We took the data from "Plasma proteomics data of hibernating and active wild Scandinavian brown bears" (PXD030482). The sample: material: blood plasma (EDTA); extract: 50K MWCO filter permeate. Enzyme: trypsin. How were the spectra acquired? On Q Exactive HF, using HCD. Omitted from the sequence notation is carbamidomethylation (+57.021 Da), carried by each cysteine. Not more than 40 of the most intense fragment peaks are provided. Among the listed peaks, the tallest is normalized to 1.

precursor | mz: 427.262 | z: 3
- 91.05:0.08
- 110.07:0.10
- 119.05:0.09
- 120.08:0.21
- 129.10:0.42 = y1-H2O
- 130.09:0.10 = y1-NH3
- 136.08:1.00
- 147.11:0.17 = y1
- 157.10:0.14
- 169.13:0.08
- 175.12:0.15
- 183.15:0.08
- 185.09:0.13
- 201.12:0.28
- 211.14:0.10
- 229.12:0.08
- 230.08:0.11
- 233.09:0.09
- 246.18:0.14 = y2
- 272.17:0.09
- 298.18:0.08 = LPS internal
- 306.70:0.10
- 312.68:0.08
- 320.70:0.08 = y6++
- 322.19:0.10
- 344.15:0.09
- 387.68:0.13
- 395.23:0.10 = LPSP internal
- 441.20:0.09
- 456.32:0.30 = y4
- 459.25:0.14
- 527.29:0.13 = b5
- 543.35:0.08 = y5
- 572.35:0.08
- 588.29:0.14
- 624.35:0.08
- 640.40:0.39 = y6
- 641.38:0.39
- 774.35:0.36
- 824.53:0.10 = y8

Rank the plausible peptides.
VNNKALPSPIVK [0.99]

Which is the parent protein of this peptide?
Ig-like domain-containing protein (A0A452UW45, Ursus maritimus), residues 195 to 206; number of other genes with the same peptide: 5.

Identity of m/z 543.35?
m/z 543.35 is due to y5, that is, the last 5 residues (SPIVK), charge 1+.

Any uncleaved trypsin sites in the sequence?
Cleavage did not occur after K4; the total is 1.